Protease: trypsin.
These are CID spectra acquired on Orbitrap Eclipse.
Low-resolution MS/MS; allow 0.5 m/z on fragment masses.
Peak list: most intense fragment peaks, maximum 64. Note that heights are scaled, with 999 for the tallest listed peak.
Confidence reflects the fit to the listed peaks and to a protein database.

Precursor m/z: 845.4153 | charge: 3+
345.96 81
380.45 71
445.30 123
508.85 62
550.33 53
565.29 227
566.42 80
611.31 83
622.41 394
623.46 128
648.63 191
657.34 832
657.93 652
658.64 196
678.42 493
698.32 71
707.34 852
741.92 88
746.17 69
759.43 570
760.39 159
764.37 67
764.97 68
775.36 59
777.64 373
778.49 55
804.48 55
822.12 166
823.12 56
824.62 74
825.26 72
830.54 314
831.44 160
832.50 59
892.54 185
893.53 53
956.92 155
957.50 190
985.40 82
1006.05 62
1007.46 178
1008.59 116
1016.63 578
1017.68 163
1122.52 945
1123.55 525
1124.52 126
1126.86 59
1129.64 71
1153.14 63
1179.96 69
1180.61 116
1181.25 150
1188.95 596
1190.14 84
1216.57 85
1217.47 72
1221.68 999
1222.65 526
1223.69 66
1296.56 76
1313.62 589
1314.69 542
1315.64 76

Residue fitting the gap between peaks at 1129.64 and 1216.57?
The gap comes to 86.93. The residue that fits is serine (S), residue mass 87.03.

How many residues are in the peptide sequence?
Length: 19 residues.

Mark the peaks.
622.41: y5; 759.43: y6; 830.54: y7; 1016.63: y8; 508.85: y8++; 1129.64: y9; 1216.57: y10; 1313.62: y11; 657.34: y11++; 707.34: y12++; 764.37: y13++; 822.12: y14++; 678.42: b3; 777.64: b4; 892.54: b5; 1007.46: b6; 1122.52: b7; 1221.68: b8; 956.92: b14++; 1180.61: b18++; 648.63: y11-H2O++; 565.29: y4 or b2; 985.40: y17++ or b15++; 623.46: y5 isotope; 760.39: y6 isotope; 778.49: b4 isotope; 831.44: y7 isotope; 893.53: b5 isotope; 1008.59: b6 isotope; 1017.68: y8 isotope; 1123.55: b7 isotope; 1217.47: y10 isotope; 1222.65: b8 isotope; 1314.69: y11 isotope

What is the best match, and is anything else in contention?
- [+304.2071]-MEIVDDDVPSLWAHGFQDR (confidence 99%)

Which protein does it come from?
Beta-crystallin B3 (Crybb3, Q9JJU9), residues 129 to 147.

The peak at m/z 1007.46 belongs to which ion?
The ion b6 gives the peak at m/z 1007.46; it corresponds to the first 6 residues (MEIVDD), charge 1+.

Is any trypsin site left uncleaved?
Missed sites: 0.

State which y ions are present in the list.
y5, y6, y7, y8, y9, y10, y11, y12, y13 and y14.